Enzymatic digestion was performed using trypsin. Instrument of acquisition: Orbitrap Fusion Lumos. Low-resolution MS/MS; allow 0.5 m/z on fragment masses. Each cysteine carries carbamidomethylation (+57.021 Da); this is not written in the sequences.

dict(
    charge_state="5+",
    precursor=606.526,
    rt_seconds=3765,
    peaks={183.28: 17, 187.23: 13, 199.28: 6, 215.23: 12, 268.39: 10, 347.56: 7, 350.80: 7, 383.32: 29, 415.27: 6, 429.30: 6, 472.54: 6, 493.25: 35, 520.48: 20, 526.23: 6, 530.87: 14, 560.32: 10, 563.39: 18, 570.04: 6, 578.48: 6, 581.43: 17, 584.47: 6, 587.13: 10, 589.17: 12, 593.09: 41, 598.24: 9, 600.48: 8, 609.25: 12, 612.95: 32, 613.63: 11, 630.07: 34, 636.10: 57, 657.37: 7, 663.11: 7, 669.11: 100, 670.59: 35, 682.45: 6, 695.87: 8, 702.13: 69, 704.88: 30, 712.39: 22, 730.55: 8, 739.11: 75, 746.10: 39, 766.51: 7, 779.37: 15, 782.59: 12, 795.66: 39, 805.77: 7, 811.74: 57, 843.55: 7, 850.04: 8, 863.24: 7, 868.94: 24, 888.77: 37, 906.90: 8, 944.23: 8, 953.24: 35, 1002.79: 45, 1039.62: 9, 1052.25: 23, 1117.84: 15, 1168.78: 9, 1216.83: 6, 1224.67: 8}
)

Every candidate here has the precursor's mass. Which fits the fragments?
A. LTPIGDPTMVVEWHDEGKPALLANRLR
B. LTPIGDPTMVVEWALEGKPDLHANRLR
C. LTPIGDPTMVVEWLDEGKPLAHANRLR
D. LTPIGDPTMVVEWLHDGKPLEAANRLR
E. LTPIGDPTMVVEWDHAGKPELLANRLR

Option D, LTPIGDPTMVVEWLHDGKPLEAANRLR.

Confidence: almost certain
Peaks accounted for:
- y6++, 350.80
- y7++ +E, 415.27
- y9 +PL, 1039.62
- y9++, 520.48
- y10++ +K, 584.47
- y11 +G, 1224.67
- y11++, 612.95
- y12++ +D, 670.59
- y13++ +H, 739.11
- y13+++, 493.25
- y14++ +L, 795.66
- y14+++, 530.87
- y15++ +W, 888.77
- y15+++, 593.09
- y16++ +E, 953.24
- y16+++, 636.10
- y17++ +V, 1002.79
- y17+++, 669.11
- y18++ +V, 1052.25
- y18+++, 702.13
- y19++ +M, 1117.84
- y20+++ +T, 779.37
- y21++ +P, 1216.83
- y21+++, 811.74
- y22+++ +D, 850.04
- y23+++ +G, 868.94
- b2 +LT, 215.23
- y6-H2O, 682.45
- y16-H2O++, 944.23
- a2, 187.23